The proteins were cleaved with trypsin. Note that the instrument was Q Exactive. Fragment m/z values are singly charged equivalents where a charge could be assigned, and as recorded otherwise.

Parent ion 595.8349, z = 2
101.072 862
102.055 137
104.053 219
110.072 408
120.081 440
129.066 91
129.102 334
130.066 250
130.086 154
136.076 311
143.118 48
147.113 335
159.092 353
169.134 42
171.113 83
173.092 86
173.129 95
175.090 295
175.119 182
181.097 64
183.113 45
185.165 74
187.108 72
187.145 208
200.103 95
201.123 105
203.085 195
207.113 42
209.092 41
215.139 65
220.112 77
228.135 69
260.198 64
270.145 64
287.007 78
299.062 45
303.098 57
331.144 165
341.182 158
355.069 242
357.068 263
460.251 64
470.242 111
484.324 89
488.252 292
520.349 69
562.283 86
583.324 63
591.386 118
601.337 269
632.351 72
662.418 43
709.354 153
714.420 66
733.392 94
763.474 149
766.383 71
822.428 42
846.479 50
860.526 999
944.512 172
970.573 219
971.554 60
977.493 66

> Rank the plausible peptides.
MAQPTAAFIIK, probability 0.99

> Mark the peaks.
- y1, 147.113
- y2, 260.198
- y4, 520.349
- y5, 591.386
- y6, 662.418
- y7, 763.474
- y8, 860.526
- b2, 203.085
- b3, 331.144
- y1-18, 129.102
- y1-17, 130.086
- y9-18, 970.573
- y9-17, 971.554
- a2, 175.090
- int PTA, 270.145
- int PTAA, 341.182
- int PTAAF, 488.252
- int PTAAFI, 601.337
- immonium Q, 101.072
- immonium M, 104.053
- immonium F, 120.081